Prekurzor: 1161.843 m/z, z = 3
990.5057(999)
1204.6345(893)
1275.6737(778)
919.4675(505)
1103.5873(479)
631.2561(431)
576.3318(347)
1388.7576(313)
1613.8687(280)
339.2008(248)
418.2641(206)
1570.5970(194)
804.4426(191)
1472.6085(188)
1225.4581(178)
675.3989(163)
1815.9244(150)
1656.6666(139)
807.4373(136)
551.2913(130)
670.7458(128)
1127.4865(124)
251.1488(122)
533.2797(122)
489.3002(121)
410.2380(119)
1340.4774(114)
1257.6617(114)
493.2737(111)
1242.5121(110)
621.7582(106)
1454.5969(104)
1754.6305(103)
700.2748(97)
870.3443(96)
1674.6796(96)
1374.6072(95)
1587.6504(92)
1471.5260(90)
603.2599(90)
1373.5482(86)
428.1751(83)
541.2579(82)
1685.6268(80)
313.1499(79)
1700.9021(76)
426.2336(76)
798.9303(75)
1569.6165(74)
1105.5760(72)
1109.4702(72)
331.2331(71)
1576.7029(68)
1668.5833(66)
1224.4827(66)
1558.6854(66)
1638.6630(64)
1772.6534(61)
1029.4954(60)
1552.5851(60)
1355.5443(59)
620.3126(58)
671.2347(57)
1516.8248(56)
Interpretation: HLS[Phospho]NVSS[Phospho]TGS[Phospho]IDMVDSPQLATLADEVSASLAK (prob. 0.35); else HLS[Phospho]NVSST[Phospho]GS[Phospho]IDMVDSPQLATLADEVSASLAK (prob. 0.20); else HLS[Phospho]NVSS[Phospho]T[Phospho]GSIDMVDSPQLATLADEVSASLAK (prob. 0.15); else HLSNVS[Phospho]S[Phospho]TGS[Phospho]IDMVDSPQLATLADEVSASLAK (prob. 0.05)
Localization is not certain.
Annotated peaks under the best match: b2 = 251.1488, int SPQ = 313.1499, y3 = 331.2331, int PQL = 339.2008, int PQLA = 410.2380, y4 = 418.2641, int SPQL = 426.2336, int DSPQ = 428.1751, y5 = 489.3002, b5-H3PO4 = 533.2797, y6 = 576.3318, a5 = 603.2599, b6-H3PO4 = 620.3126, b5 = 631.2561, b12-H3PO4++ = 670.7458, y7 = 675.3989, b6-H2O = 700.2748, y16-NH3++ = 798.9303, y8 = 804.4426, y16++ = 807.4373, y9 = 919.4675, y10 = 990.5057, y11 = 1103.5873, y12 = 1204.6345, b11-H3PO4 = 1225.4581, y13-H2O = 1257.6617, y13 = 1275.6737, b12-H3PO4 = 1340.4774, y26-H2O++ = 1374.6072, y14 = 1388.7576, b26++ = 1454.5969, b13-H3PO4 = 1471.5260, y15 = 1516.8248, b14-H3PO4 = 1570.5970, y16 = 1613.8687, b14 = 1668.5833, b15-H3PO4 = 1685.6268, y17 = 1700.9021, b16-H3PO4 = 1772.6534, y18 = 1815.9244

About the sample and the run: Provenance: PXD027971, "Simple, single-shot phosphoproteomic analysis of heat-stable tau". Species listed for the study: Macaca mulatta and Rattus norvegicus. Sample conditions: material: dorsolateral prefrontal cortex; time: 25.3 years of age; age group: aged; extract: heat-stable fraction, TiO2 phosphopeptide enrichment. The digestion used trypsin. Data were collected on Q Exactive.